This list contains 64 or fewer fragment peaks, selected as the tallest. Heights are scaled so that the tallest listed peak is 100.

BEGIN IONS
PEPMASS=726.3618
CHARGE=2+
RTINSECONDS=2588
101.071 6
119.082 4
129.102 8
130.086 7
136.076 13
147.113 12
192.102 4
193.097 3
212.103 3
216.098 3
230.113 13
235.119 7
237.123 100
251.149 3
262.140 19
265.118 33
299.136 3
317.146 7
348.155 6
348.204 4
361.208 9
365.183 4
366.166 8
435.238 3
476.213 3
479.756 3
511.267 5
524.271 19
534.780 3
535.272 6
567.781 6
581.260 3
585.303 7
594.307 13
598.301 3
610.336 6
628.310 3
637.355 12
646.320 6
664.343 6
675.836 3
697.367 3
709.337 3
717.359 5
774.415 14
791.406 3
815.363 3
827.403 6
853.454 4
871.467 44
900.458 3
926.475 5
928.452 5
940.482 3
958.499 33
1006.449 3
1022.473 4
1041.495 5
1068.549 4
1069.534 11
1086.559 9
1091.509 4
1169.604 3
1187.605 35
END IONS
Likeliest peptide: TYTQSPHLYVDK (0.99)
Formula: C66H98N16O21
Calculated monoisotopic mass: 1450.7092 Da
Precursor error: -0.1 ppm
Share of listed intensity explained: 88%
Cleavages seen: 11 of 11
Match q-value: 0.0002
From protein: Prolyl oligopeptidase family protein (PBR_2222, D8DWZ4)
Residues: 614-625
Taxon: Segatella baroniae
Measured neutral mass: 1450.709 Da
Residues whose order the peaks leave open: none
Marked peaks: 237.123 [a2], 871.467 [y7], 1187.605 [y10], 265.118 [b2], 958.499 [y8], 262.140 [y2], 524.271 [y4], 774.415 [y6], 136.076 [imm Y], 594.307 [y10++], 230.113 [TQ internal], 637.355 [y5], 147.113 [y1], 1069.534 [y9-NH3], 1086.559 [y9], 361.208 [y3], 129.102 [y1-H2O], 366.166 [b3], 585.303 [y10-H2O++], 130.086 [y1-NH3], 235.119 [PH internal], 317.146 [TQS internal], 101.071 [imm Q], 535.272 [y9-NH3++], 610.336 [PHLYV internal], 348.155 [b3-H2O], 717.359 [parent-H2O++], 511.267 [PHLY internal], 928.452 [b8], 1091.509 [b9], 1068.549 [y9-H2O], 853.454 [y7-H2O], 348.204 [PHL internal], 212.103 [TQ-H2O internal], 940.482 [y8-H2O], 299.136 [TQS-H2O internal], 479.756 [y8++], 675.836 [y11++], 581.260 [b5], 534.780 [y9-H2O++], 1169.604 [y10-H2O], 435.238 [SPHL internal], 216.098 [QS internal], 476.213 [b4-H2O], 251.149 [HL internal], 900.458 [a8], 815.363 [b7]

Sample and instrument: The biological material was derived from Segatella baroniae B14. Experimental condition: strain: B14; material: cells; medium: M2-B. The peptides result from digestion with trypsin. Instrument: Q Exactive HF; fragmentation: HCD.